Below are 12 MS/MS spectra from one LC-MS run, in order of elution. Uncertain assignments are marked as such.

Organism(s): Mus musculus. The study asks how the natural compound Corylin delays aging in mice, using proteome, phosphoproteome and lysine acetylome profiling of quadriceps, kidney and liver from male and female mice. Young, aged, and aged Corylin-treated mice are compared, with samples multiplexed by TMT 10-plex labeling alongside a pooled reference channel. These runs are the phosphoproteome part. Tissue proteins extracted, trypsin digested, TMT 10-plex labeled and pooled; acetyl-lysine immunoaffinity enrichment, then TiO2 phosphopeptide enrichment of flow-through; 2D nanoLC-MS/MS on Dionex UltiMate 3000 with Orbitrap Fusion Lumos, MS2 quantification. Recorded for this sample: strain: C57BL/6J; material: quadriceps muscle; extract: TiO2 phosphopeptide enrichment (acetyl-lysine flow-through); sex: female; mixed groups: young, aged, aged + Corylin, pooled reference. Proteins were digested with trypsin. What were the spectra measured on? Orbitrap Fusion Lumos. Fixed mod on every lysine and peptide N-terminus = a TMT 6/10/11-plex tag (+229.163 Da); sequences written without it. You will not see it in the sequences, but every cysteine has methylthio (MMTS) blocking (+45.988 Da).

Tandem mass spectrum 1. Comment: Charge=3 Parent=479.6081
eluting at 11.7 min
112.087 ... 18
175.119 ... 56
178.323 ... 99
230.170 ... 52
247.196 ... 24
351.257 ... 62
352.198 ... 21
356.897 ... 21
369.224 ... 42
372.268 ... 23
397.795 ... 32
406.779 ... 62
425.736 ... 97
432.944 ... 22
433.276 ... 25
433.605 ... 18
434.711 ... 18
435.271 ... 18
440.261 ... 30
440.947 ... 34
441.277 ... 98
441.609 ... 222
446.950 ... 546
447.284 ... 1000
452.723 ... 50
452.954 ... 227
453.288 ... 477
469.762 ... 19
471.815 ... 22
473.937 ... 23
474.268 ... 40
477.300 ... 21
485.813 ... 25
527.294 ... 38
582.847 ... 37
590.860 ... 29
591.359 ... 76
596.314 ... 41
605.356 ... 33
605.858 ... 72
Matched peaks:
y1	175.119
y3	369.224
y4	440.261
y5	527.294
b2++	372.268
y3-NH3	352.198
y6-H3PO4	596.314
b3-H3PO4++	406.779
b5-H3PO4++	485.813
parent-H3PO4+++	446.950
parent-NH3+++	473.937
imm. R-NH3	112.087
tag ion	230.170
Proposed peptide: KRS[+79.9663]SAPPR
Estimated probability: 0.98
Backbone bonds with an ion: 5 of 7

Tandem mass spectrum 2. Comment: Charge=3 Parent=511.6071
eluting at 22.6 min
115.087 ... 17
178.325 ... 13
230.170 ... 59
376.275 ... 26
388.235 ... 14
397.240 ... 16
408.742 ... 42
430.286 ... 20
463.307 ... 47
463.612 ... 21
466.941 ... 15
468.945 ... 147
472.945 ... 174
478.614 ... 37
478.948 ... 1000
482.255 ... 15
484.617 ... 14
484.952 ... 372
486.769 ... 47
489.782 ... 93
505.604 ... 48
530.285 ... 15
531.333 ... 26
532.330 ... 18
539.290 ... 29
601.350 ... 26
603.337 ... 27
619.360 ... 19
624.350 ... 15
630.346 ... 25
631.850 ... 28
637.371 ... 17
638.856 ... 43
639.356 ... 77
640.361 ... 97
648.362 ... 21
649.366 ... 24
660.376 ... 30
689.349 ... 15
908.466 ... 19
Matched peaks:
y1	376.275
y2	463.307
b2	430.286
b3	531.333
b4	660.376
b5++	408.742
y3-H3PO4	532.330
y4-H3PO4	619.360
y5-H3PO4++	388.235
b7-H3PO4++	486.769
b8-H3PO4++	530.285
parent-H3PO4+++	478.948
parent-H2O+++	505.604
tag ion	230.170
Proposed peptide: SLTERSS[+79.9663]SK
Estimated probability: 0.65
Alternative assignments: SLTERS[+79.9663]SSK (0.35)

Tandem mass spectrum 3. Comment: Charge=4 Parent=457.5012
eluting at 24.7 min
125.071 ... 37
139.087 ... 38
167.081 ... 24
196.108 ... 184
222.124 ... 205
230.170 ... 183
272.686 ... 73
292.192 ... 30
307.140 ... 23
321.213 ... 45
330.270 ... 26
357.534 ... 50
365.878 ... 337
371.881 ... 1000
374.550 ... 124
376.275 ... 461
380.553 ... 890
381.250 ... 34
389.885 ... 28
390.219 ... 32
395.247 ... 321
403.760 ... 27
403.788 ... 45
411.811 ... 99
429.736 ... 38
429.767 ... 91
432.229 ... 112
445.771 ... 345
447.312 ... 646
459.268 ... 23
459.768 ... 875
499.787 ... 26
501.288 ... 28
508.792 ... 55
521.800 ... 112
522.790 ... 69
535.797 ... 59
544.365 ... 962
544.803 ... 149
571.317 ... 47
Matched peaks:
y1	376.275
y2	447.312
y3	544.365
y3++	272.686
y4++	321.213
b2	432.229
b3++	395.247
b4++	459.768
b5-H2O++	501.288
b6-H3PO4++	544.803
tag ion	230.170
Proposed peptide: SDKETS[+79.9663]PPAK
Estimated probability: 0.50
Alternative assignments: SDKET[+79.9663]SPPAK (0.45)

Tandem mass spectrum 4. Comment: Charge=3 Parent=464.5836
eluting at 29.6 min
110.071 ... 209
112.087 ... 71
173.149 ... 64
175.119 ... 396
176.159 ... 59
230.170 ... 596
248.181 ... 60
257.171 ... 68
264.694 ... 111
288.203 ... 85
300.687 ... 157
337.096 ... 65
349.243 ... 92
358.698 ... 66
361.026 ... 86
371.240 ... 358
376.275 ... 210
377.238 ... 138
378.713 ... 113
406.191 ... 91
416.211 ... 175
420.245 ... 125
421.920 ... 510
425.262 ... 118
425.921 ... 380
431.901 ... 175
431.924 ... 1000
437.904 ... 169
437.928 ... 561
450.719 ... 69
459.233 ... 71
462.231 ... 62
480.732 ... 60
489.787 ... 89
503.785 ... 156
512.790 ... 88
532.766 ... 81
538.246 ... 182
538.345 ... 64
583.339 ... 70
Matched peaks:
y1	175.119
y2	288.203
y3	425.262
y4	538.345
b3++	300.687
b3-NH3	583.339
b5-H3PO4++	378.713
b7-H3PO4++	503.785
parent-H3PO4+++	431.924
imm. H	110.071
imm. R-NH3	112.087
tag ion	230.170
Proposed peptide: VRDSS[+79.9663]LHLR
Estimated probability: 0.75
Alternative assignments: VRDS[+79.9663]SLHLR (0.25)

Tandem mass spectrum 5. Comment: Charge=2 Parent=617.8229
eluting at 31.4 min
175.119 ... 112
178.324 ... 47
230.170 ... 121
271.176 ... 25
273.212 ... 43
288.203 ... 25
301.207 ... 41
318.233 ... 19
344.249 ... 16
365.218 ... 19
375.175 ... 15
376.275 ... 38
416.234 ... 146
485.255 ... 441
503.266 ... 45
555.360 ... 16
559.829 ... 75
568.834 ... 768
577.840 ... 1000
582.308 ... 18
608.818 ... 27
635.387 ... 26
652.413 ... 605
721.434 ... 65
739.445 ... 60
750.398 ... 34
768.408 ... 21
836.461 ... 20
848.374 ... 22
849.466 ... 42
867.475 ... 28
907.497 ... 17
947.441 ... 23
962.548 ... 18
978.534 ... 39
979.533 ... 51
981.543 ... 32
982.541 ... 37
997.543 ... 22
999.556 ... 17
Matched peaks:
y1	175.119
y2	288.203
y5	555.360
y6	652.413
b1	301.207
b2	416.234
b6	848.374
b7	947.441
y2-NH3	271.176
y6-NH3	635.387
y7-H3PO4	721.434
y8-H3PO4	836.461
b3-H3PO4	485.255
b4-H3PO4	582.308
b6-H3PO4	750.398
b7-H3PO4	849.466
b8-H3PO4	962.548
a1	273.212
parent-H3PO4++	568.834
parent-H2O++	608.818
internal-PPAV	365.218
tag ion	230.170
Proposed peptide: ADS[+79.9663]PPAVIR
Estimated probability: 0.99
Backbone bonds with an ion: 7 of 8

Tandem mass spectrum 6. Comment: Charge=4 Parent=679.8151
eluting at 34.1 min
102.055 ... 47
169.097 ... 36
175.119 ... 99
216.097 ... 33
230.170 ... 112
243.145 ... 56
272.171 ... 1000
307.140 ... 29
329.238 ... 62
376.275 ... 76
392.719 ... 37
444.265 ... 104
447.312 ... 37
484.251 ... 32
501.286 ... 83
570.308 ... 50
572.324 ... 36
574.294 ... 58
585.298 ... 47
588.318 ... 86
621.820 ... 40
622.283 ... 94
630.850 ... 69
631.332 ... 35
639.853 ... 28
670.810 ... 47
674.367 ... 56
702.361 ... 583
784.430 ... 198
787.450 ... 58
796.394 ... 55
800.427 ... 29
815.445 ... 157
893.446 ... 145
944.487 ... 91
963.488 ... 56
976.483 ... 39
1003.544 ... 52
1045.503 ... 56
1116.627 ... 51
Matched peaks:
y1	175.119
y2	272.171
y4	484.251
y5	585.298
y7	796.394
y8	893.446
b1	329.238
b2	444.265
b3	501.286
b4	588.318
b5	702.361
b6	815.445
b7	944.487
y9-H3PO4	976.483
b4-H2O	570.308
a5	674.367
a6	787.450
internal-SQ	216.097
internal-PPNTPD	622.283
imm. E	102.055
tag ion	230.170
Proposed peptide: VDGSNLEGGSQQGPST[+79.9663]PPNTPDPR
Estimated probability: 0.80
Alternative assignments: VDGSNLEGGSQQGPS[+79.9663]TPPNTPDPR (0.10); VDGSNLEGGS[+79.9663]QQGPSTPPNTPDPR (0.05)

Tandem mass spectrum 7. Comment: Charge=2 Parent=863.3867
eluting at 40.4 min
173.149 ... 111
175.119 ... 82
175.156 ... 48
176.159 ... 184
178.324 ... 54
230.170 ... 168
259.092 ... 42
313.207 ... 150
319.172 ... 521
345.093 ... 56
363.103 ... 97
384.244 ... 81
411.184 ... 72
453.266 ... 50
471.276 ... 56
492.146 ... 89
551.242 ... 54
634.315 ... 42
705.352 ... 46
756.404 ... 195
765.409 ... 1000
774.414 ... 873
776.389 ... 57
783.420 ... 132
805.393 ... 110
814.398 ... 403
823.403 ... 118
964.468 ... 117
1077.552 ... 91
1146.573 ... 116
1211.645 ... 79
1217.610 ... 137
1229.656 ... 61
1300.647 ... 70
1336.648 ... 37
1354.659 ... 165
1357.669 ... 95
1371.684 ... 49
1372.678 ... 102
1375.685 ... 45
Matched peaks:
y1	175.119
y3	319.172
y6	634.315
y7	705.352
y8	776.389
y10	964.468
y11	1077.552
b1	411.184
y12-H3PO4	1146.573
y13-H3PO4	1217.610
b2-H3PO4	384.244
b3-H3PO4	551.242
parent-H3PO4++	814.398
tag ion	230.170
Proposed peptide: T[+79.9663]AS[+79.9663]LTSAASIDGSR
Estimated probability: 0.98
Backbone bonds with an ion: 8 of 13

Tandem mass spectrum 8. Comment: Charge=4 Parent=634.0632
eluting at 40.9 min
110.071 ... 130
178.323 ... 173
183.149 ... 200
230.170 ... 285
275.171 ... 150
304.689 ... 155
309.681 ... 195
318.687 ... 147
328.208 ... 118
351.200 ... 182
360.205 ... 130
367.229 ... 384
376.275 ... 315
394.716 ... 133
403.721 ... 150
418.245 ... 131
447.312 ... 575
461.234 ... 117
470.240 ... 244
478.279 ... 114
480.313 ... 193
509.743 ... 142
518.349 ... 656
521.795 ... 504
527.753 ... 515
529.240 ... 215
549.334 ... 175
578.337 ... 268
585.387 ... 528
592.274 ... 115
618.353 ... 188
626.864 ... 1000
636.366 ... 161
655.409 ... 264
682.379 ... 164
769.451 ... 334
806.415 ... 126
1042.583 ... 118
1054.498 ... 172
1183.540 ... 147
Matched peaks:
y1	376.275
y2	447.312
y3	518.349
y4	655.409
y4++	328.208
y5	769.451
y7++	478.279
y8	1042.583
y8++	521.795
y9++	578.337
y10++	626.864
y10+++	418.245
y13++	806.415
b1	367.229
b2	480.313
y10-NH3++	618.353
y11-H2O++	682.379
b3-H3PO4	549.334
b3-H3PO4++	275.171
b4-H3PO4	636.366
b4-H3PO4++	318.687
b7-H3PO4++	470.240
b8-H3PO4	1054.498
b8-H3PO4++	527.753
b9-H3PO4	1183.540
b9-H3PO4++	592.274
imm. H	110.071
tag ion	230.170
Proposed peptide: HLS[+79.9663]STSDDEPLSSVNHAAK
Estimated probability: 0.80
Alternative assignments: HLSS[+79.9663]TSDDEPLSSVNHAAK (0.15)

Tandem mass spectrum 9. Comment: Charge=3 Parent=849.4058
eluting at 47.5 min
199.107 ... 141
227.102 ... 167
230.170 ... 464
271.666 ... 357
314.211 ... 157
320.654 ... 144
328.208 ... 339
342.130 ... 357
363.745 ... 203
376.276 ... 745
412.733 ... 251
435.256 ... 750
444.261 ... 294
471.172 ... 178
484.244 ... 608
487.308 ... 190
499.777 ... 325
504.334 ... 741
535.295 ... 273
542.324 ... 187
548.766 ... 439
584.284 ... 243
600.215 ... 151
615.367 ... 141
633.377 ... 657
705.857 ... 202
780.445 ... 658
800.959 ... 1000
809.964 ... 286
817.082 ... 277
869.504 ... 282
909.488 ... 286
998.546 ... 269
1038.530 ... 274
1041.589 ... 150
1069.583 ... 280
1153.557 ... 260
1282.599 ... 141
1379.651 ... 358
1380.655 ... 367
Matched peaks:
y1	376.276
y2	504.334
y3	633.377
y4	780.445
y5	909.488
y6	1038.530
y7	1153.557
y8	1282.599
y9	1379.651
b3++	320.654
b6++	484.244
b7++	548.766
b8++	584.284
y2-NH3	487.308
y3-H2O	615.367
b3-H3PO4	542.324
b3-H3PO4++	271.666
b4-H3PO4++	328.208
b6-H3PO4	869.504
b6-H3PO4++	435.256
b7-H3PO4	998.546
b7-H3PO4++	499.777
b8-H3PO4	1069.583
b8-H3PO4++	535.295
b11-H3PO4++	705.857
internal-PE-CO	199.107
internal-PE	227.102
internal-PED	342.130
internal-PEDE	471.172
internal-PEDEE	600.215
tag ion	230.170
y9 isotope	1380.655
Proposed peptide: RSS[+79.9663]LVDEAPEDEEFEQK
Estimated probability: 0.60
Alternative assignments: RS[+79.9663]SLVDEAPEDEEFEQK (0.35)

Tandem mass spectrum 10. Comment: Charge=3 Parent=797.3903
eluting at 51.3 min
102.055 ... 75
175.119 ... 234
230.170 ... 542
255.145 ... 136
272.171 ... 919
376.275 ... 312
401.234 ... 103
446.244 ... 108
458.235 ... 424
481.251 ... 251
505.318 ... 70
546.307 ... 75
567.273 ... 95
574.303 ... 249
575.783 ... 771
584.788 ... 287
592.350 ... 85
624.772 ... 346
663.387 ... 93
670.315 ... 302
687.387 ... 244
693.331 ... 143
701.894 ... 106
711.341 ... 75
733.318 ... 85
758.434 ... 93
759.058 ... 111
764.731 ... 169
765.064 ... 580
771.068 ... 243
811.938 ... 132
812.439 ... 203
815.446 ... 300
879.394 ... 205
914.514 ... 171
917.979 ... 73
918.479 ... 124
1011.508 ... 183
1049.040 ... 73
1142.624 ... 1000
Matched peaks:
y1	175.119
y2	272.171
y4	458.235
y6	670.315
y11++	624.772
b2	446.244
b4	574.303
b5	687.387
b6	815.446
b7	914.514
b9	1142.624
y2-NH3	255.145
y11-H3PO4++	575.783
b14-H3PO4++	811.938
b16-H3PO4++	917.979
a4	546.307
parent-H3PO4+++	764.731
imm. E	102.055
tag ion	230.170
b14-H3PO4++ isotope	812.439
b16-H3PO4++ isotope	918.479
Proposed peptide: SEGALQVLDPGSRT[+79.9663]PDGEPR
Estimated probability: 0.80
Alternative assignments: SEGALQVLDPGS[+79.9663]RTPDGEPR (0.15)

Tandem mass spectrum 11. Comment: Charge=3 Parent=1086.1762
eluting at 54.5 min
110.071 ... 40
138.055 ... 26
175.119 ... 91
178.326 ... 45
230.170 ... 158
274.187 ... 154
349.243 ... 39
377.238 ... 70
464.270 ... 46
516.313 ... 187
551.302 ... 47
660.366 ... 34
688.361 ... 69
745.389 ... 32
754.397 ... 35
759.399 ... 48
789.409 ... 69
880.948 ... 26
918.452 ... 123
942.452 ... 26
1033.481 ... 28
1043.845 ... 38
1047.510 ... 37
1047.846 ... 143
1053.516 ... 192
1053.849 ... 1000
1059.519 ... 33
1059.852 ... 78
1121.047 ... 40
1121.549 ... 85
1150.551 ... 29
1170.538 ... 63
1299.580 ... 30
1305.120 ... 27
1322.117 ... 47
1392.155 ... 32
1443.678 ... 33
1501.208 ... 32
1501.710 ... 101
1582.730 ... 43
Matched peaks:
y1	175.119
y2	274.187
y4	516.313
y7	789.409
y8	918.452
y9	1033.481
y10	1170.538
y11	1299.580
y14	1582.730
b1	377.238
b2	464.270
b3	551.302
b4	688.361
b5	759.399
b12++	754.397
b12-H2O++	745.389
b15-H3PO4++	880.948
b19-H3PO4++	1121.047
b23-H3PO4++	1322.117
a1	349.243
a4	660.366
parent-H3PO4+++	1053.516
imm. H	110.071
tag ion	230.170
b19-H3PO4++ isotope	1121.549
Proposed peptide: FSSHATFSLSGRS[+79.9663]PSVEHDEASDLEVR
Estimated probability: 0.65
Alternative assignments: FSSHATFS[+79.9663]LSGRSPSVEHDEASDLEVR (0.10); FSSHAT[+79.9663]FSLSGRSPSVEHDEASDLEVR (0.10); FSSHATFSLS[+79.9663]GRSPSVEHDEASDLEVR (0.10)

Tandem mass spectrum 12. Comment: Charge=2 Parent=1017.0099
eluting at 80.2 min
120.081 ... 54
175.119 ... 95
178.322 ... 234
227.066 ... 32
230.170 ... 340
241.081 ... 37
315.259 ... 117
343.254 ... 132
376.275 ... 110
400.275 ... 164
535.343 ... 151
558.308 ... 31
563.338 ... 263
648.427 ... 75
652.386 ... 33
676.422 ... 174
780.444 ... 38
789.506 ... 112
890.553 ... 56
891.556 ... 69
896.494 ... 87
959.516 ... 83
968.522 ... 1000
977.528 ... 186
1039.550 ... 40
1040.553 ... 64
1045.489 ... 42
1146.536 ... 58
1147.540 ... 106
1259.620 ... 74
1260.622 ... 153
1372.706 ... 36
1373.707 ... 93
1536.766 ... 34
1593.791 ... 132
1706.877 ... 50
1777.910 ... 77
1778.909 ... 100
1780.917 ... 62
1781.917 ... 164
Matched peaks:
y1	175.119
b1	343.254
b2	400.275
b3	563.338
b4	676.422
b5	789.506
b6	890.553
b7	1039.550
y9-H3PO4	896.494
y10-H3PO4	1045.489
y11-H3PO4	1146.536
y12-H3PO4	1259.620
y13-H3PO4	1372.706
a1	315.259
a3	535.343
a4	648.427
tag ion	230.170
Proposed peptide: LGYILTCPS[+79.9663]NLGTGLR
Estimated probability: 0.65
Alternative assignments: LGYILTCPSNLGT[+79.9663]GLR (0.35)